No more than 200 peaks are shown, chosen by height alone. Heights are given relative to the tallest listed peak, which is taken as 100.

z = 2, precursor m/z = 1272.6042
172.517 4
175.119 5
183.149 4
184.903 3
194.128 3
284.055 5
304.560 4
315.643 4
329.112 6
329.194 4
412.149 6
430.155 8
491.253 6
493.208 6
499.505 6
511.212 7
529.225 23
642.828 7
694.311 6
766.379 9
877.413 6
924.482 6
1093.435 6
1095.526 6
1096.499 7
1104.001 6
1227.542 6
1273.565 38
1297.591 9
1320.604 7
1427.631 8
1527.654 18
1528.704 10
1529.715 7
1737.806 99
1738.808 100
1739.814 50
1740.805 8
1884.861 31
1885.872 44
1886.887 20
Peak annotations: [(175.119, "y1"), (491.253, "y4"), (766.379, "y6"), (1095.526, "y9"), (1297.591, "y11"), (1527.654, "y13"), (1737.806, "y15"), (1884.861, "y16"), (877.413, "y7-H2O"), (1738.808, "y15 isotope"), (1739.814, "y15 2nd isotope"), (1740.805, "y15 3rd isotope"), (1885.872, "y16 isotope"), (1886.887, "y16 2nd isotope")]
Proposed peptides:
1) IDGSSTVFPITEAMAEEFQTSQR, probability 0.90
Formula: C109H170N28O40S
Monoisotopic mass: 2543.1850 Da
Error: +3.5 ppm
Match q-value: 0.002
Protein: Phosphate-binding protein (B9G79_10625, A0A1Z3N950)
Observed mass: 2543.194 Da
Residues the ladder does not order: I1-V7, P9-I10, T11-E12, A13-M14, A15-E17, F18-Q19, T20-Q22

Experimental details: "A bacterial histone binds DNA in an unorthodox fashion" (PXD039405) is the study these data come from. The sample: organism: Bdellovibrio bacteriovorus; material: cells; extract: whole cell extract; method: Q Exactive, HCD, 120 min gradient. Proteins were cut into peptides with trypsin. MS/MS fragmentation: HCD.